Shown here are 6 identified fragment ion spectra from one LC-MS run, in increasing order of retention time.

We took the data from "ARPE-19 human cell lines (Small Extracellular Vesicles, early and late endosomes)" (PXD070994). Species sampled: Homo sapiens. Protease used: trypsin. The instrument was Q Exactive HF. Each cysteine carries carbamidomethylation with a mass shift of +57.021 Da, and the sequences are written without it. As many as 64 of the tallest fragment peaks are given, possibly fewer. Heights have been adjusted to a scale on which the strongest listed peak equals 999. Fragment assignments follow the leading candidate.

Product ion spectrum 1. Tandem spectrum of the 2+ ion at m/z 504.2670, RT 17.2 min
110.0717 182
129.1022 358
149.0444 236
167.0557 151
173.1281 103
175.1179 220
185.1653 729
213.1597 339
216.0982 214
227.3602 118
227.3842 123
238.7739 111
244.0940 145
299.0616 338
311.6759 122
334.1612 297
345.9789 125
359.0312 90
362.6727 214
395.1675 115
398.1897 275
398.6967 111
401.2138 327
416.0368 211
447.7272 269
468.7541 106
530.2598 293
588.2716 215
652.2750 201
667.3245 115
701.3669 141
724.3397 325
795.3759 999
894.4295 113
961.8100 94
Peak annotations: 175.1179 -> y1; 401.2138 -> y3; 530.2598 -> y4; 667.3245 -> y5; 334.1612 -> y5^2+; 724.3397 -> y6; 362.6727 -> y6^2+; 795.3759 -> y7; 398.1897 -> y7^2+; 894.4295 -> y8; 447.7272 -> y8^2+; 213.1597 -> b2; 185.1653 -> a2; 395.1675 -> int AGHE; 110.0717 -> imm. H
Best candidate: IVAGHEPER
Estimated probability: 99%
Bonds covered: 7 of 8

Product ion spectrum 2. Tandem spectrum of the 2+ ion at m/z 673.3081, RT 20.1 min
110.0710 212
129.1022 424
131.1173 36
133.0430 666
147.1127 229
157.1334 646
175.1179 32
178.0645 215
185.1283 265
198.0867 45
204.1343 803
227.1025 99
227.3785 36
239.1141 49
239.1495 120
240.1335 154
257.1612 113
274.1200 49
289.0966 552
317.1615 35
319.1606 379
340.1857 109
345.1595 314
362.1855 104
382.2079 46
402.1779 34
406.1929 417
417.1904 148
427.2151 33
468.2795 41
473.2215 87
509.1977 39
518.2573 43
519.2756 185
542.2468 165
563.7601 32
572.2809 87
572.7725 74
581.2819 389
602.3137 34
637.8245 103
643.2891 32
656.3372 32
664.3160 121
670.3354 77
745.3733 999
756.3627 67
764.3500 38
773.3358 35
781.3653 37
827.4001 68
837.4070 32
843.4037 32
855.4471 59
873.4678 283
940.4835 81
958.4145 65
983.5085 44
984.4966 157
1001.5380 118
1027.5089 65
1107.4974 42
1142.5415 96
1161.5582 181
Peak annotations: 147.1127 -> y1; 509.1977 -> y4; 764.3500 -> y7; 1107.4974 -> y10; 239.1141 -> b2; 837.4070 -> b8; 129.1022 -> y1-18; 110.0710 -> imm. H; 133.0430 -> imm. C(cam)
Best candidate: HTEDVGVVCSDK
Estimated probability: 90%
Bonds covered: 4 of 11

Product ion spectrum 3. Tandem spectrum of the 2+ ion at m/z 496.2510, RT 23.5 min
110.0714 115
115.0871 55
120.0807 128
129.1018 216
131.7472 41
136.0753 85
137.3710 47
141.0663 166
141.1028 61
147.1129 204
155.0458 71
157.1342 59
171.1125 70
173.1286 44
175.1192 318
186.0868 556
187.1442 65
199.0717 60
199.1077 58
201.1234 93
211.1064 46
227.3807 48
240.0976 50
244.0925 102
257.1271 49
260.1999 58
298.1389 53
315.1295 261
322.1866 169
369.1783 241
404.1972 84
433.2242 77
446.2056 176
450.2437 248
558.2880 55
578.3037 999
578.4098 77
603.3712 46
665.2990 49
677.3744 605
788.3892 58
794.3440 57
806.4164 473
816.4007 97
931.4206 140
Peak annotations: 175.1192 -> y1; 322.1866 -> y2; 450.2437 -> y3; 578.3037 -> y4; 677.3744 -> y5; 806.4164 -> y6; 186.0868 -> b2; 315.1295 -> b3; 433.2242 -> y3-17; 244.0925 -> int NE; 120.0807 -> imm. F
Best candidate: ANEVQQFR
Estimated probability: 99%
Bonds covered: 6 of 7

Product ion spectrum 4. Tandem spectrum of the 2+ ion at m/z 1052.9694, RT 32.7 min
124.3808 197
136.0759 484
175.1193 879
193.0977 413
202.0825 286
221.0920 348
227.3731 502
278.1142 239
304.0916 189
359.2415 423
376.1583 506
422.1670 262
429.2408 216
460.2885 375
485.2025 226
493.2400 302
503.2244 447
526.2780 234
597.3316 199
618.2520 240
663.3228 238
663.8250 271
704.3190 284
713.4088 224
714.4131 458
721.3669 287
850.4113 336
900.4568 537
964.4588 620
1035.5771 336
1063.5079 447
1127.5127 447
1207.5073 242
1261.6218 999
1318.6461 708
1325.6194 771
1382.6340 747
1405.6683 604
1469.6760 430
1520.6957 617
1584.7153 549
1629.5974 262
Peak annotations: 175.1193 -> y1; 359.2415 -> y3; 460.2885 -> y4; 721.3669 -> y6; 850.4113 -> y7; 964.4588 -> y8; 1127.5127 -> y9; 1325.6194 -> y11; 663.3228 -> y11^2+; 1382.6340 -> y12; 1469.6760 -> y13; 1584.7153 -> y14; 221.0920 -> b2; 278.1142 -> b3; 422.1670 -> b5; 900.4568 -> y8-64; 1261.6218 -> y11-64; 1318.6461 -> y12-64; 1405.6683 -> y13-64; 1520.6957 -> y14-64; 503.2244 -> b6-18; 618.2520 -> b7-18; 193.0977 -> a2; 202.0825 -> int GGS; 136.0759 -> imm. Y; 663.8250 -> y11^2+ isotope
Best candidate: GYGGSVDSGPTYNEM(+15.99)NTALR
Estimated probability: 99%
Bonds covered: 14 of 19

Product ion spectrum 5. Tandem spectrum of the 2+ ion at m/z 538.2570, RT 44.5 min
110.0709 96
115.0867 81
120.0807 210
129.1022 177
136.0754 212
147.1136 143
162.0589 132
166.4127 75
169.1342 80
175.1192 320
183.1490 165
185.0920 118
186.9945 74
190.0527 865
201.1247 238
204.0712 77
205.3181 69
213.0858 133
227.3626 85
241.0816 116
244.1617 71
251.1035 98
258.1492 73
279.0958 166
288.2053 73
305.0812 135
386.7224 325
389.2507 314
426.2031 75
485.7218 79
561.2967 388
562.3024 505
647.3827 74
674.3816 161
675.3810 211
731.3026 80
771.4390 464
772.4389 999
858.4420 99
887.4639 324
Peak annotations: 175.1192 -> y1; 288.2053 -> y2; 389.2507 -> y3; 561.2967 -> y5; 674.3816 -> y6; 771.4390 -> y7; 190.0527 -> b1; 305.0812 -> b2; 241.0816 -> b2-64; 162.0589 -> a1
Best candidate: (+42.01)-M(+15.99)DPLGDTLR
Estimated probability: 99%
Bonds covered: 7 of 8

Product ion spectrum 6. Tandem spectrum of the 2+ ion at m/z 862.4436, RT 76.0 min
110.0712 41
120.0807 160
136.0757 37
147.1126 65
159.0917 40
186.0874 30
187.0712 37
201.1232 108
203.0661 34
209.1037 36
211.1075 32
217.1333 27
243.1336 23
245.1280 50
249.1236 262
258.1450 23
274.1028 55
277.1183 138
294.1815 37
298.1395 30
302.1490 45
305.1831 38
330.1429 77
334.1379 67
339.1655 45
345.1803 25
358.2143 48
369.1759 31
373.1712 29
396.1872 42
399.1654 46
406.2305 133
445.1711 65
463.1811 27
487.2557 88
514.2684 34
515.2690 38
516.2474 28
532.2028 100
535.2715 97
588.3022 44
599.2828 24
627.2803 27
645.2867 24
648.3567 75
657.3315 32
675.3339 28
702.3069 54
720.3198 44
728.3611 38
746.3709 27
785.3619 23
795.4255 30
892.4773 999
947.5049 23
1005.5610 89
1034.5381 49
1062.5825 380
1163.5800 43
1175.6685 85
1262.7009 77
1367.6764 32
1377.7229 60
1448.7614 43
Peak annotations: 147.1126 -> y1; 892.4773 -> y8; 1005.5610 -> y9; 1062.5825 -> y10; 1377.7229 -> b12; 1448.7614 -> b13; 258.1450 -> y2-18; 516.2474 -> b4-18; 645.2867 -> b5-17; 702.3069 -> b6-17; 515.2690 -> b9-18^2+; 136.0757 -> imm. Y
Best candidate: YQELQGLSKSKDAEK
Estimated probability: 85%
Other contenders: something unlisted (prob. 15%)
Bonds covered: 6 of 14